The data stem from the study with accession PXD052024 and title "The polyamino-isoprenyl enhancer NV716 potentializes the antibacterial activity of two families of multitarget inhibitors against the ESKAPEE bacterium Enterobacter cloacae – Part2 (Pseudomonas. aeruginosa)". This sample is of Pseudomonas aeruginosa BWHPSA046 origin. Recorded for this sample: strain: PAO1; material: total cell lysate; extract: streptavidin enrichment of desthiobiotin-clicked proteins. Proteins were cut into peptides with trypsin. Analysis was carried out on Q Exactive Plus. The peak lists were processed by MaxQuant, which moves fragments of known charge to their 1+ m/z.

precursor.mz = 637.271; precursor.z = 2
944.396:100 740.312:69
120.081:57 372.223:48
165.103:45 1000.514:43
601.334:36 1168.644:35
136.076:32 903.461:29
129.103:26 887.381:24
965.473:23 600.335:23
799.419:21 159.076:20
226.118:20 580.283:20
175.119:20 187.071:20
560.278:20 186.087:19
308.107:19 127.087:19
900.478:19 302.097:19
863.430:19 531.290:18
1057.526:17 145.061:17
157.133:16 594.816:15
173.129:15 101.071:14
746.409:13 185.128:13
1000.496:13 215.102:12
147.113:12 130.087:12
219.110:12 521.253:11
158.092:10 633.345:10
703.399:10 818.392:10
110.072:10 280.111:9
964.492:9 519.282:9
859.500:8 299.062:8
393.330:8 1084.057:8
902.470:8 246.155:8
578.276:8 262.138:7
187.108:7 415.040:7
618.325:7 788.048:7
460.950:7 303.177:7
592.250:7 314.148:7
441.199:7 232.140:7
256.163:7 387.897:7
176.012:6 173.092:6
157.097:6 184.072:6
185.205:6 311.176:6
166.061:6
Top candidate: GSGQGFC[Carbamidomethyl]YNAGR (99%)
Elemental formula: C52H76N18O18S; Matched intensity: 29%; Backbone bonds with an ion: 8 of 11; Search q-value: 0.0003
Peak assignments: 101.071 immonium Q | 120.081 immonium F | 136.076 immonium Y | 145.061 b(2) | 158.092 y(1)-NH3 | 175.119 y(1) | 184.072 b(3)-H2O | 232.140 y(2) | 303.177 y(3) | 580.283 y(5) | 740.312 y(6) | 887.381 y(7) | 944.396 y(8)